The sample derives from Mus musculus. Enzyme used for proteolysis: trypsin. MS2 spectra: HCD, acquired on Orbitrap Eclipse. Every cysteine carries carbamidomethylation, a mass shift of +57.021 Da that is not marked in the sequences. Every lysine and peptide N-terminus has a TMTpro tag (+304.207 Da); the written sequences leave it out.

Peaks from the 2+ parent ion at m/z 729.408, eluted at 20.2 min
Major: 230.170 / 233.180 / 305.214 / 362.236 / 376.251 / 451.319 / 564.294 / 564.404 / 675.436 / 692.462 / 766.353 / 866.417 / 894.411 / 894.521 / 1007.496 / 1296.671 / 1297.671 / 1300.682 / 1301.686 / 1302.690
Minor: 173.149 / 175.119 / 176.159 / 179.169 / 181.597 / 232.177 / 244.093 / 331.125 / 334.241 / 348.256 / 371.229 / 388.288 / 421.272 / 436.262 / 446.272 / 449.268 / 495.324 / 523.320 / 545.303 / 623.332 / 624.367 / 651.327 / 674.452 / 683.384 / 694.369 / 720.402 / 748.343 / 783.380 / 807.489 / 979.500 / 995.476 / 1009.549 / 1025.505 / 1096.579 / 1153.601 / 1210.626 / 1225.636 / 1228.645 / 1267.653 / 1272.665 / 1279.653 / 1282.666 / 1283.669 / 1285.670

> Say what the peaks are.
- 244.093: DQ internal
- 305.214: cleaved tag
- 331.125: SDQ internal
- 334.241: a1
- 362.236: b1
- 421.272: a2
- 449.268: b2
- 451.319: y1
- 564.294: b3
- 564.404: y2
- 623.332: a4
- 651.327: b4
- 674.452: y3-H2O
- 675.436: y3-NH3
- 692.462: y3
- 720.402: p-H2O 2+
- 748.343: b5-H2O
- 766.353: b5
- 807.489: y4
- 866.417: a6
- 894.411: b6
- 894.521: y5
- 979.500: a7
- 1007.496: b7
- 1009.549: y6
- 1096.579: y7

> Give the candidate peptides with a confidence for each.
GSDSDQLK - 99%

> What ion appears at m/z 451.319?
The ion at m/z 451.319 is y1, corresponding to the last residue (K), charge 1+.

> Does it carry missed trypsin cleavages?
None were missed.

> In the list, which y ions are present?
y1, y2, y3, y4, y5, y6 and y7.

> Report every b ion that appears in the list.
b1, b2, b3, b4, b5, b6 and b7.